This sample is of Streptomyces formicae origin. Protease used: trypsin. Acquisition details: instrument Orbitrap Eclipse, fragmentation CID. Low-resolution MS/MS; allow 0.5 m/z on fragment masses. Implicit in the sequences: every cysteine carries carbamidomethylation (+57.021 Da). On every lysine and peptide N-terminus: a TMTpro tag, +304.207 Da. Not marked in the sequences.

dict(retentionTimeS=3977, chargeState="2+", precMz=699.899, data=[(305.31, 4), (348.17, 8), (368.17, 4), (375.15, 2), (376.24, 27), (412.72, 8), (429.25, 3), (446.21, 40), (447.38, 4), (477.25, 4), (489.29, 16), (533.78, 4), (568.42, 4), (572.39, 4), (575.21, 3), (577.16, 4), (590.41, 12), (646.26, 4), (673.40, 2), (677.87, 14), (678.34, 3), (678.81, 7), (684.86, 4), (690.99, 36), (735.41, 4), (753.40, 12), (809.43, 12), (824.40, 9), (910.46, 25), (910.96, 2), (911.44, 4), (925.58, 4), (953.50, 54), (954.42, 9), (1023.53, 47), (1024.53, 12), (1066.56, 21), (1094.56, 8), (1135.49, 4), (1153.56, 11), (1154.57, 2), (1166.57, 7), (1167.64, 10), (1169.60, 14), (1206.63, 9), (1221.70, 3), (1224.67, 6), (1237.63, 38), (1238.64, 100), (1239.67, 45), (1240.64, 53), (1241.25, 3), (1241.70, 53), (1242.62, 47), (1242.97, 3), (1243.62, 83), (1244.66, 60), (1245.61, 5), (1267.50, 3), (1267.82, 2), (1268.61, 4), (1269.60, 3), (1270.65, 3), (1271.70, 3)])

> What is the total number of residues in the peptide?
10 residues long.

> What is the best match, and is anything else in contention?
  ALTYAELSAR 99%

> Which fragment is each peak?
348.17 = a(1), 376.24 = b(1), 429.25 = y(4)-NH3, 446.21 = y(4), 447.38 = y(4) iso1, 489.29 = b(2), 572.39 = b(3)-H2O, 575.21 = y(5), 590.41 = b(3), 646.26 = y(6), 690.99 = precursor-H2O++, 735.41 = b(4)-H2O, 753.40 = b(4), 809.43 = y(7), 824.40 = b(5), 910.46 = y(8), 925.58 = a(6), 953.50 = b(6), 954.42 = b(6) iso1, 1023.53 = y(9), 1024.53 = y(9) iso1, 1066.56 = b(7), 1153.56 = b(8), 1154.57 = b(8) iso1, 1206.63 = b(9)-H2O, 1224.67 = b(9)